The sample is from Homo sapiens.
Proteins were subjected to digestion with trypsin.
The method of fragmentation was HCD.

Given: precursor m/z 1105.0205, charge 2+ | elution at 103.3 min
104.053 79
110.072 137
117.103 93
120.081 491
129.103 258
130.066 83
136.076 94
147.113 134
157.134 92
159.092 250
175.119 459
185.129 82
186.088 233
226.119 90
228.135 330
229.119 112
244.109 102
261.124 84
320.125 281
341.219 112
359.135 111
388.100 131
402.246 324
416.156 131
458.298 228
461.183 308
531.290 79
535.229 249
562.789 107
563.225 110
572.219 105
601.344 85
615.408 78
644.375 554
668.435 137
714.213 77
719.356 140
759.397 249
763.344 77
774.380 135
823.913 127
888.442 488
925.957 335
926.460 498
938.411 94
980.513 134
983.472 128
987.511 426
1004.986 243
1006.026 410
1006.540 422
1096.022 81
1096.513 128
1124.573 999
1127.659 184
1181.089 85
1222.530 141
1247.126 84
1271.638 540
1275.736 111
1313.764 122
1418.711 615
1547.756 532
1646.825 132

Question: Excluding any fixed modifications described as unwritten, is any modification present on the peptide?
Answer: No, nothing to report.

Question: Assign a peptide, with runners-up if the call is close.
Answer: GWDGFVEFFHVEDLEGGIR
Probability: 99%

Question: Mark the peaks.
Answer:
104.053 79 unassigned
110.072 137 imm H
117.103 93 unassigned
120.081 491 imm F
129.103 258 unassigned
130.066 83 unassigned
136.076 94 unassigned
147.113 134 unassigned
157.134 92 unassigned
159.092 250 imm W
175.119 459 y1
185.129 82 unassigned
186.088 233 unassigned
226.119 90 unassigned
228.135 330 int(GGI)
229.119 112 int(VE)
244.109 102 b2
261.124 84 unassigned
320.125 281 int(DGF)
341.219 112 unassigned
359.135 111 b3
388.100 131 unassigned
402.246 324 y4
416.156 131 b4
458.298 228 unassigned
461.183 308 unassigned
531.290 79 y5
535.229 249 a5
562.789 107 y10^2
563.225 110 b5
572.219 105 unassigned
601.344 85 unassigned
615.408 78 unassigned
644.375 554 y6
668.435 137 unassigned
714.213 77 unassigned
719.356 140 unassigned
759.397 249 y7
763.344 77 unassigned
774.380 135 y13^2
823.913 127 y14^2
888.442 488 y8
925.957 335 y16^2
926.460 498 y16^2 iso1
938.411 94 b8
980.513 134 unassigned
983.472 128 y17^2
987.511 426 y9
1004.986 243 unassigned
1006.026 410 unassigned
1006.540 422 unassigned
1096.022 81 prec-18^2
1096.513 128 prec-17^2
1124.573 999 y10
1127.659 184 unassigned
1181.089 85 unassigned
1222.530 141 b10
1247.126 84 unassigned
1271.638 540 y11
1275.736 111 unassigned
1313.764 122 unassigned
1418.711 615 y12
1547.756 532 y13
1646.825 132 y14